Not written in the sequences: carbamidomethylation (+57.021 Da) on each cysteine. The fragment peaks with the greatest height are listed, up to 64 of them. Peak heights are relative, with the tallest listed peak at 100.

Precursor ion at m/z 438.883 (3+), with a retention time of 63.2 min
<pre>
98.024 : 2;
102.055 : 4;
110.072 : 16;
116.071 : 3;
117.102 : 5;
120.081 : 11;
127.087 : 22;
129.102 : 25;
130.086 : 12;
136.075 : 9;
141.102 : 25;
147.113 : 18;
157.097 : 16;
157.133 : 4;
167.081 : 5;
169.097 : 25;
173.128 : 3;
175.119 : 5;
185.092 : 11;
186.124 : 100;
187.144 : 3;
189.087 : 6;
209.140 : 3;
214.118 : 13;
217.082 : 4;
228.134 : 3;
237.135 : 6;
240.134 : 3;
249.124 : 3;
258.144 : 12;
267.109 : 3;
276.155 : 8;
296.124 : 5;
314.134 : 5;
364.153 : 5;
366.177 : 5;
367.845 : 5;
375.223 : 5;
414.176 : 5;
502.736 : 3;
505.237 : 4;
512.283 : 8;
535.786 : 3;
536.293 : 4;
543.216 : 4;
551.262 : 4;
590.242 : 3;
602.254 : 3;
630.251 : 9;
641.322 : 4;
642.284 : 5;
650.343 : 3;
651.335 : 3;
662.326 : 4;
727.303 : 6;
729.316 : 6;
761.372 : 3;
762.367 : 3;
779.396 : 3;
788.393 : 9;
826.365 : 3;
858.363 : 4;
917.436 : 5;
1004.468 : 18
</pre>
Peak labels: y1 +K = 147.113; y2 +E = 276.155; y3 +V = 375.223; y4 +H = 512.283; y5 +E = 641.322; y6 +F = 788.393; y7 +E = 917.436; y8 +S = 1004.468; y8++ = 502.736; y9++ +P = 551.262; y9+++ = 367.845; b2 +NV = 214.118; y1-H2O = 129.102; y1-NH3 = 130.086; y2-H2O = 258.144; a2 = 186.124; int PS-CO = 157.097; int PS-H2O = 167.081; int PS = 185.092; int SE-CO = 189.087; int HV-CO = 209.140; int SE = 217.082; int HV = 237.135; int EH = 267.109; int PSE-H2O = 296.124; int PSE = 314.134; int SEF = 364.153; int EHV = 366.177; int FEH = 414.176; int EFEH = 543.216; int PSEFE = 590.242; int PSEFEH = 727.303; immonium E = 102.055; immonium H = 110.072; immonium F = 120.081
Ranking: {"NVPSEFEHVEK": 0.99}
Modifications: none
Molecular formula: C58H87N15O20
Explained intensity: 68%
Neutral mass: 1313.627 Da

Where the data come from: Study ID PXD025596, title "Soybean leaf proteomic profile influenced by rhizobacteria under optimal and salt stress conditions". The material is from Glycine max. Sample details: material: leaf; setting: growth chamber, vermiculite; time: 28 days after planting. The proteins underwent trypsin digestion. Recorded on Q Exactive HF.